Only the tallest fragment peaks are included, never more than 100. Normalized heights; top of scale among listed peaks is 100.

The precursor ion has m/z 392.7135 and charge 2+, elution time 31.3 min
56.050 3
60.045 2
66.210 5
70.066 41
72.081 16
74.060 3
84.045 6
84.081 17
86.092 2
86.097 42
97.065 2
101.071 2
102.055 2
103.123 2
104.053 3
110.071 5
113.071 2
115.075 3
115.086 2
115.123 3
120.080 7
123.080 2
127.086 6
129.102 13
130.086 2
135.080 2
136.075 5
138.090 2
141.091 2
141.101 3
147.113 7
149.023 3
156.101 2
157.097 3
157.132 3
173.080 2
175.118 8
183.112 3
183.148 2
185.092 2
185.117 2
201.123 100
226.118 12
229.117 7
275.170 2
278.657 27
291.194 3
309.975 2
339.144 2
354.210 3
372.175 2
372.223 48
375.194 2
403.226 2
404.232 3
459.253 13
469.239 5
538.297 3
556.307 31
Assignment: DLPSPQK
Estimated probability: 0.99
Mods: none
Calculated monoisotopic mass: 783.4127 Da
Precursor error: -0.3 ppm
Intensity explained: 75%
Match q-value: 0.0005
Precursor neutral mass: 783.412 Da
Stretches of unproven order: D1-L2
Marked peaks: 60.045 -> Imm-S, 70.066 -> Imm-P, 84.045 -> Imm-Q-NH3, 84.081 -> Imm-K-NH3, 86.097 -> Imm-L/I, 101.071 -> Imm-Q, 129.102 -> y1-H2O, 130.086 -> y1-NH3, 147.113 -> y1, 157.097 -> PS-CO internal, 185.092 -> PS internal, 201.123 -> a2, 226.118 -> PQ internal, 229.117 -> b2, 275.170 -> y2, 278.657 -> y5^2+, 354.210 -> y3-H2O, 372.223 -> y3, 459.253 -> y4, 538.297 -> y5-H2O, 556.307 -> y5

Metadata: Taxonomy: Mus musculus. Recorded for this sample: material: embryonic stem cells. The proteins were cleaved with trypsin. Source instrument: Q Exactive Plus.